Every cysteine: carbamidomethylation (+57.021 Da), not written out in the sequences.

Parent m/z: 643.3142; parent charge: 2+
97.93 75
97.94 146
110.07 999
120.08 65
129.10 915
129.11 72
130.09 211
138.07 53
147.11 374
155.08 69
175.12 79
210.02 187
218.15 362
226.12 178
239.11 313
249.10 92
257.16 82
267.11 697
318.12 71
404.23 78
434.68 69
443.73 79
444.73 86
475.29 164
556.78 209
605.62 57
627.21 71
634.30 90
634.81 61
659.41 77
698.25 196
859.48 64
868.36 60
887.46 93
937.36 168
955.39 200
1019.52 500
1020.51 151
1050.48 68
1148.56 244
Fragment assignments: imm(H) 110.07, y1-H2O 129.10, b2 267.11, y10 1019.52, y1 147.11, y2 218.15, a2 239.11, y11 1148.56, y1-NH3 130.09, b9 955.39, b6 698.25, b9-H2O 937.36, y5 475.29, b2-H2O 249.10, precursor-H2O++ 634.30, y7 659.41, b5 627.21, b8++ 434.68, b10-H2O 1050.48, y9 859.48, precursor-NH3++ 634.81, b8 868.36
Best match: HECAEALGSIAK
Conf.: 99%
Calculated mass: 1284.6132 Da | Protein match: Deoxyhypusine hydroxylase (NEMVEDRAFT_v1g167688, A7S8F4) | Organism: Nematostella vectensis | Neutral mass: 1284.614 Da | Order not shown by the fragments: A4-E5

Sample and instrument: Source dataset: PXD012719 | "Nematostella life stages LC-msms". Material from Nematostella vectensis was analysed. The proteins underwent trypsin digestion. MS/MS on Q Exactive, fragmentation by HCD.